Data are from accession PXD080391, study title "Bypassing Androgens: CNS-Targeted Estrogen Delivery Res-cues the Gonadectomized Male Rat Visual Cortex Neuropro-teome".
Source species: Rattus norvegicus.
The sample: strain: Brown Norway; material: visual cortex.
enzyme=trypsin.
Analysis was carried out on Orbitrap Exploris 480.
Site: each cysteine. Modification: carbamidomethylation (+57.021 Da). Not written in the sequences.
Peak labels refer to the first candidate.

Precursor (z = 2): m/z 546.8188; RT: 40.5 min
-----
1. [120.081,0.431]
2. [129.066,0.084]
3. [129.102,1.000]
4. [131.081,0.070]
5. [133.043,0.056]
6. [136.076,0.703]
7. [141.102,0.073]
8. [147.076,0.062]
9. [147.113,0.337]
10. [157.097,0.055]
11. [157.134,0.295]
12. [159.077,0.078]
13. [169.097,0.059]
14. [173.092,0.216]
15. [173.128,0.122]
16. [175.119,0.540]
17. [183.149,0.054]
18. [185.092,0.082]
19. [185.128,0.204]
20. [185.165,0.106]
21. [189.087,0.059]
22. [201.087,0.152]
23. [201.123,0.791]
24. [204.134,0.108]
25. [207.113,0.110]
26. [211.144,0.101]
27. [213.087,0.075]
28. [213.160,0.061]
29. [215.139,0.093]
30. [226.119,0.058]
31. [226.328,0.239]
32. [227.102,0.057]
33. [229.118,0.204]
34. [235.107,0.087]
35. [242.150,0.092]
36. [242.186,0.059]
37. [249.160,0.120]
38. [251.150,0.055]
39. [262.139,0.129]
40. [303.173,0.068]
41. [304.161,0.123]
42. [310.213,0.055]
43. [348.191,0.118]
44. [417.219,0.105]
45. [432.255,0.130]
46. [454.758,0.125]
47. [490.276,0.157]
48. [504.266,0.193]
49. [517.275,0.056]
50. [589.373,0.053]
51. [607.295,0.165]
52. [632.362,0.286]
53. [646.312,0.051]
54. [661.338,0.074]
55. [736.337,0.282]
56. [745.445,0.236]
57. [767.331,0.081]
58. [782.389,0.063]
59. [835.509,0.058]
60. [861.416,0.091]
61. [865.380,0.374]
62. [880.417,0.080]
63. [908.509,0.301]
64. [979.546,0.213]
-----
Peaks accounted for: 147.113 is y1 +K, 262.139 is y2 +D, 504.266 is y4 +LE, 632.362 is y5 +K, 745.445 is y6 +I, 908.509 is y7 +Y, 454.758 is y7(2+), 979.546 is y8 +A, 490.276 is y8(2+), 185.128 is b2 +IA, 348.191 is b3 +Y, 589.373 is b5 +IK, 129.102 is y1-H2O, 157.134 is a2, 136.076 is Y immonium
Sequences that fit:
1. IAYIKLEDK - 99%
Chemical formula: C51H85N11O15
Bond coverage: 7 of 8
From protein: Adaptin ear-binding coat-associated protein 1 (Necap1, P69682)
Position in protein: 55-63
Taxon: Rattus norvegicus
Precursor neutral mass: 1091.623 Da